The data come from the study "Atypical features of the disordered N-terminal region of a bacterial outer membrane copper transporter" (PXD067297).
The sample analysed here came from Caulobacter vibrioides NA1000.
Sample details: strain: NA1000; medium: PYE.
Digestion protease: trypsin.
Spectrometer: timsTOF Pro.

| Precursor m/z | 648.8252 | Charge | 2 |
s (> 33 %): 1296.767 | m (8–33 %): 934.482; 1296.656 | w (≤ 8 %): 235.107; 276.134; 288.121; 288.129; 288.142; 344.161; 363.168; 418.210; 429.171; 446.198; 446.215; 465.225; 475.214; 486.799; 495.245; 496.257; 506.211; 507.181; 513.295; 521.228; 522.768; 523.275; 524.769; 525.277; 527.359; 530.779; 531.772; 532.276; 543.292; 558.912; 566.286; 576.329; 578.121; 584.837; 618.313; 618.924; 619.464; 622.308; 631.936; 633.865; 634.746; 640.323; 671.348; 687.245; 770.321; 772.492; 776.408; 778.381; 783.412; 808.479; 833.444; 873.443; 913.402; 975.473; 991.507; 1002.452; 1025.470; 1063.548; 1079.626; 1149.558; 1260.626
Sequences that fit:
1. FSAGTGESGTGVVK | 90%
Modified residues: none | Molecular formula: C55H89N15O21 | Calculated mass: 1295.6357 Da | Precursor error: +0.1 ppm | Share of listed intensity explained: 17% | Cleavages seen: 6 of 13 | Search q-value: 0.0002 | Protein match: Cold shock protein (cspC, D9HP82) | Organism: Caulobacter vibrioides | Observed mass: 1295.636 Da
Explained peaks:
- 776.408: y8
- 833.444: y9
- 934.482: y10
- 991.507: y11
- 496.257: y11 2+
- 531.772: y12 2+
- 1149.558: y13
- 235.107: b2
- 363.168: b4
- 521.228: b6
- 522.768: y12-H2O 2+
- 566.286: y13-H2O 2+
- 288.129: b3-H2O
- 446.198: b5-H2O
- 640.323: precursor-NH3 2+
- 532.276: y12 2+ 13C